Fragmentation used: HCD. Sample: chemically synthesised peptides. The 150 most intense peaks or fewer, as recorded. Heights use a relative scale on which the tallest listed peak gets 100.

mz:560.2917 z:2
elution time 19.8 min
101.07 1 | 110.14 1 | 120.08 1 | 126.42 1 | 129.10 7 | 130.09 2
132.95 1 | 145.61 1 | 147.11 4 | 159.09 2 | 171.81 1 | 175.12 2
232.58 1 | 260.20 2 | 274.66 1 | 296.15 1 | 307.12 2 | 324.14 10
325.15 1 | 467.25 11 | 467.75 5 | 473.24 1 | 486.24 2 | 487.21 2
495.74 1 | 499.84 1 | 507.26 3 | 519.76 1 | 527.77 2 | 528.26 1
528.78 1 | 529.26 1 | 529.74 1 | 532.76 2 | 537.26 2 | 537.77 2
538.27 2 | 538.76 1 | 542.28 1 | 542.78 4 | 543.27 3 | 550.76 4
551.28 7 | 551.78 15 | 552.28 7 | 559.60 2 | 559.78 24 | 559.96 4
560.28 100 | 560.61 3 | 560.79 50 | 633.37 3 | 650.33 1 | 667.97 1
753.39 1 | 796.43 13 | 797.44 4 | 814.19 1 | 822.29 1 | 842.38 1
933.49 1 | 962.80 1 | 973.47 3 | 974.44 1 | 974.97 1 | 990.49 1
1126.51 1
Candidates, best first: {"WHYMKNIK": "98%"}
Modifications: none; Calculated mass: 1118.5695 Da; Precursor mass error: -0.6 ppm; Share of listed intensity explained: 30%; Cleavages seen: 5 of 7
Annotation: 129.10 [y1-H2O+]; 130.09 [y1-NH3+]; 147.11 [y1+]; 159.09 [immonium W]; 260.20 [y2+]; 296.15 [a2+]; 324.14 [b2+]; 325.15 [b2+ isotope]; 467.25 [y7++]; 467.75 [y7++ isotope]; 487.21 [b3+]; 551.28 [parent-H2O++]; 551.78 [parent-NH3++]; 552.28 [parent-NH3++ isotope]; 633.37 [y5+]; 796.43 [y6+]; 797.44 [y6+ isotope]; 842.38 [b6-H2O+]; 933.49 [y7+]; 973.47 [b7+]